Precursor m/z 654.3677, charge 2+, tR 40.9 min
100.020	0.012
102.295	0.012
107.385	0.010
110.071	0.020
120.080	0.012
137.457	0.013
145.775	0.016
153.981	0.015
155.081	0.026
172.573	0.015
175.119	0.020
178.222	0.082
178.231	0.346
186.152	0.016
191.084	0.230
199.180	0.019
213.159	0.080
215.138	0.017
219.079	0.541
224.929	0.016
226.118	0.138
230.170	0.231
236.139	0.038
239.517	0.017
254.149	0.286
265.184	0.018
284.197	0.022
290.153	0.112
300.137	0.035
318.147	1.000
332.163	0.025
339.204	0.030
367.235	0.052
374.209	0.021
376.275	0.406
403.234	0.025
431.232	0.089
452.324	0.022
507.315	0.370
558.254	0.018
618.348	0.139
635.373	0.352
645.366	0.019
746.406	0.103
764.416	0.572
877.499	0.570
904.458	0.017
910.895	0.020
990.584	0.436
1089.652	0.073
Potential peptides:
1) M(+15.99)AVLLEQMK(+229.16) [firm, 99%]
Modifications: oxidation on M1 and a TMT 6/10/11-plex tag on K9; Monoisotopic mass: 1306.7192 Da; Precursor mass error: +1.3 ppm; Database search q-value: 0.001; Species: Rattus norvegicus; Precursor neutral mass: 1306.721 Da; Residues whose order the peaks leave open: M1-A2
Assigned peaks:
155.081	b2-CH4SO
191.084	a2
213.159	internal VL
219.079	b2
230.170	cleaved tag
254.149	b3-CH4SO
284.197	internal AVL
290.153	a3
300.137	b3-H2O
318.147	b3
367.235	b4-CH4SO
376.275	y1
403.234	a4
431.232	b4
507.315	y2
618.348	y3-NH3
635.373	y3
645.366	p-H2O(2+)
746.406	y4-H2O
764.416	y4
877.499	y5
990.584	y6
1089.652	y7

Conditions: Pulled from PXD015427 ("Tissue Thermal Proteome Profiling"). organism=Rattus norvegicus. The proteins underwent trypsin digestion. MS instrument: Q Exactive | fragmentation: HCD.